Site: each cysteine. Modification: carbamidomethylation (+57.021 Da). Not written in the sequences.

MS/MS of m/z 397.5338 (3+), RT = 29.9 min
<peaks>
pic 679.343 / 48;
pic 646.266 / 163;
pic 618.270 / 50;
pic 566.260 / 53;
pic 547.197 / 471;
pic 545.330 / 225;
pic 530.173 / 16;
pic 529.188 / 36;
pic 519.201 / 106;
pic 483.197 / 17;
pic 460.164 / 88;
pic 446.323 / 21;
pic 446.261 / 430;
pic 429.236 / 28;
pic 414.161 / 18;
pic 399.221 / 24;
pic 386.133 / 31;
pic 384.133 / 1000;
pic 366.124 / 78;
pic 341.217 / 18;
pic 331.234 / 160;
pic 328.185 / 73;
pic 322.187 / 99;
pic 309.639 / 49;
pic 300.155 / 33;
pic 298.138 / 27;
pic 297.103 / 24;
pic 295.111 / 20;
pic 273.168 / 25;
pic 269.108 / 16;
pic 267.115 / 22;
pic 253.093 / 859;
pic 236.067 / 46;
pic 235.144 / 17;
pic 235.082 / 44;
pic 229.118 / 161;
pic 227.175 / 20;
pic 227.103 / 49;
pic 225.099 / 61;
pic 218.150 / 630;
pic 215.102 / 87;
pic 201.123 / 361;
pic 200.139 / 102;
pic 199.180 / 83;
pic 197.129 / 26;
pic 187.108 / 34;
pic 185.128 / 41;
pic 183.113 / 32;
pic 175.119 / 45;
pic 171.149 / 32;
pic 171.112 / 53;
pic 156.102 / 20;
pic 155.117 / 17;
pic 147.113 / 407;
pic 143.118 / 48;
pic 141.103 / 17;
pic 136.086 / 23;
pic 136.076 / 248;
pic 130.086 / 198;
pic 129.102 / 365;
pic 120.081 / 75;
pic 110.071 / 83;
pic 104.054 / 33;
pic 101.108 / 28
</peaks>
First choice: DHMYVVDIAK
Match confidence: confident, 99%
Could also be: -
Mods: none; Elemental formula: C53H83N13O16S; Calculated monoisotopic mass: 1189.5801 Da; Precursor mass error: -0.5 ppm; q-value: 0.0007; Measured neutral mass: 1189.580 Da; Order not shown by the fragments: D1-H2
Ion assignments: {"Imm-K": 101.108, "Imm-M": 104.054, "Imm-H": 110.071, "y1-H2O": 129.102, "y1-NH3": 130.086, "Imm-Y": 136.076, "y1": 147.113, "internal IA": 185.128, "internal VD-CO": 187.108, "y2-H2O": 200.139, "y2-NH3": 201.123, "internal VD": 215.102, "y2": 218.150, "a2": 225.099, "internal DI": 229.118, "b2-H2O": 235.082, "b2": 253.093, "internal MY-CO": 267.115, "internal HM": 269.108, "y5++": 273.168, "internal MY": 295.111, "internal DIA": 300.155, "internal VDI": 328.185, "y3": 331.234, "b3-H2O": 366.124, "b3": 384.133, "internal VDIA": 399.221, "y4-NH3": 429.236, "y4": 446.261, "a4": 519.201, "b4-H2O": 529.188, "y5": 545.330, "b4": 547.197, "a5": 618.270, "b5": 646.266}

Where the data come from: Proteins were proteolysed with trypsin. MS2 spectra: HCD, acquired on Q Exactive HF.